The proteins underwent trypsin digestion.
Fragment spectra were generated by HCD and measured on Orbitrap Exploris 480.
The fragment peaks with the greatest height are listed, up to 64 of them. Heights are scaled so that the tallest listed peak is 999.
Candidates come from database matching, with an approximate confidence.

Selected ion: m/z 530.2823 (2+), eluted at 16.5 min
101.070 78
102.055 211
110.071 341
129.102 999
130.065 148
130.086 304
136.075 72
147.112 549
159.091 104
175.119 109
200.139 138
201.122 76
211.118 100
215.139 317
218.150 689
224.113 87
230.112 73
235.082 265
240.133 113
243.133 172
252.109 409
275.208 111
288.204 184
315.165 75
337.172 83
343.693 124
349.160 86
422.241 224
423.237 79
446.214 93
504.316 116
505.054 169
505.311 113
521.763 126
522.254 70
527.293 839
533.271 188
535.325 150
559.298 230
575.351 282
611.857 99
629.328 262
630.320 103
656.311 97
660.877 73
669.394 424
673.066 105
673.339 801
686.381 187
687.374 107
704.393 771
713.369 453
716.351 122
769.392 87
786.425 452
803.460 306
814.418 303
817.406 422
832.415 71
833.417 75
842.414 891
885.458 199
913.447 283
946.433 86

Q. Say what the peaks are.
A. 147.112: y1, 218.150: y2, 533.271: y4, 832.415: y7, 527.293: b5, 713.369: b6, 842.414: b7, 913.447: b8, 129.102: y1-H2O, 130.086: y1-NH3, 200.139: y2-H2O, 201.122: y2-NH3, 211.118: b2-NH3, 814.418: a7, 885.458: a8, 521.763: parent-NH3^2+, 102.055: immonium E, 159.091: immonium W, 833.417: y7 iso1

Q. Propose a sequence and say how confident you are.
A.
#1 ARLADWEAK: secure
Looks chimeric with: NHPPLNLVEATQKK [z=3] - 252.109: b2, 275.208: y2, 349.160: b3, 446.214: b4, 504.316: y4, 559.298: b5, 575.351: y5, 673.339: b6, 704.393: y6, 786.425: b7, 803.460: y7